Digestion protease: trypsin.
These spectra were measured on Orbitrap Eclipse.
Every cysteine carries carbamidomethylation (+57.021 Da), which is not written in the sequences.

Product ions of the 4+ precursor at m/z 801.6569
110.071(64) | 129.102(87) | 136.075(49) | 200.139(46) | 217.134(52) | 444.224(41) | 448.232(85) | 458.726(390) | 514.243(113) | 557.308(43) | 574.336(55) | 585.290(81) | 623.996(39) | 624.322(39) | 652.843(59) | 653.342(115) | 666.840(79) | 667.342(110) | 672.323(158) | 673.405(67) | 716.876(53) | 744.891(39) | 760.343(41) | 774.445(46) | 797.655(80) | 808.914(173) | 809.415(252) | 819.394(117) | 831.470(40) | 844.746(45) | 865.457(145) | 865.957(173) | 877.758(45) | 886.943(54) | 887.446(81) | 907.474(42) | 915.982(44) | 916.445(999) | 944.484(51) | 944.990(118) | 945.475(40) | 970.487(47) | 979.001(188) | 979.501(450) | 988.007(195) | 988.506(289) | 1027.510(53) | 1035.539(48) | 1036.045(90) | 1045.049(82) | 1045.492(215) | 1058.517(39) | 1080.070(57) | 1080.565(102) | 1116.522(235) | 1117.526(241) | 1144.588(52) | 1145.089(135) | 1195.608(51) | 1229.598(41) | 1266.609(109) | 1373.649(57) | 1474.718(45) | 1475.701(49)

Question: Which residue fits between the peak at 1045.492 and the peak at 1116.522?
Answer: Between the peaks lies a gap of 71.030, matching alanine (A), for which the residue mass is 71.037.

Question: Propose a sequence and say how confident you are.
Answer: KAFNLVTGYGSGHVGQITGSIAEPFSHSWR
Match confidence: 0.99

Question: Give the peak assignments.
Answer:
immonium H	110.071
immonium Y	136.075
b2	200.139
b4-NH3	444.224
y3	448.232
y7++	458.726
y8-H2O++	514.243
b5-NH3	557.308
b5	574.336
y4	585.290
b13++	666.840
b13++ isotope	667.342
y5	672.323
b6	673.405
b15++	744.891
b7	774.445
b16++	808.914
b16++ isotope	809.415
y6	819.394
b8	831.470
b17++	865.457
b17++ isotope	865.957
y16++	886.943
y16++ isotope	887.446
b18-NH3++	907.474
b18++	915.982
y7	916.445
b19++	944.484
b20-H2O++	979.001
b20-NH3++	979.501
b20++	988.007
b20++ isotope	988.506
b21-H2O++	1035.539
b21-NH3++	1036.045
y8	1045.492
b22++	1080.070
b22++ isotope	1080.565
y9	1116.522
y9 isotope	1117.526
b23++	1144.588
b23++ isotope	1145.089
b12	1195.608
y10	1229.598
y12	1373.649
y13	1474.718

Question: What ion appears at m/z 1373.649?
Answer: m/z 1373.649 is identified as y12, representing the last 12 residues (GSIAEPFSHSWR), charge 1+.

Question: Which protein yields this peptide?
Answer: Rhoptry neck protein 2 (RON2, B6KV60), residues 570 to 599.

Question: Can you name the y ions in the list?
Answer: y3, y4, y5, y6, y7, y8, y9, y10, y12, y13 and y16.